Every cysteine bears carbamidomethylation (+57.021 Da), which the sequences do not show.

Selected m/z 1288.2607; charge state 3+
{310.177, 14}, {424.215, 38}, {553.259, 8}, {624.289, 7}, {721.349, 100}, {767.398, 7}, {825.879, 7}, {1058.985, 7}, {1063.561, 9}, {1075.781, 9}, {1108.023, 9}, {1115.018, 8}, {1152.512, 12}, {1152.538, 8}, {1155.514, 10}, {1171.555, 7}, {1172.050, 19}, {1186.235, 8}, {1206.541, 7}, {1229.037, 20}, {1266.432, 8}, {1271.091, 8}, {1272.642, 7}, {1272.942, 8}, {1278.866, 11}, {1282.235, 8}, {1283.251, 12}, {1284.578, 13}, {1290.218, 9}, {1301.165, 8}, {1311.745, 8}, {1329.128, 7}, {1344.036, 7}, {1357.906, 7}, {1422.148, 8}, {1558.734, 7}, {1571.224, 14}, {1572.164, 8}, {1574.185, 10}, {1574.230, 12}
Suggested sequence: DKVSLTCMITDFFPEDITVEWQWNGQPAENYK as its M+1 isotope (confidence 0.90)
Modified residues: only the fixed ones | Formula: C174H253N41O55S2 | Calculated monoisotopic mass: 3860.7702 Da | Cleavages seen: 8 of 31 | Order not fixed by the main ion series: D1-F13, P14-E20, W21-Q22, W23-Q26, Y31-K32
Matched peaks: 310.177 y_2, 424.215 y_3, 553.259 y_4, 624.289 y_5, 721.349 y_6, 1152.538 y_19^2, 1171.555 b_20^2, 1172.050 b_20^2 M+1, 1206.541 y_10, 1282.235 precursor-NH3^3, 1558.734 b_13, 1571.224 b_26^2

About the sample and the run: The specimen is from Homo sapiens. Recorded for this sample: strain: NCI-H295R; treatment: control IgG pull-down; extract: immunoprecipitation. Proteolytic enzyme: trypsin. MS/MS acquired on Bruker Daltonics timsTOF series.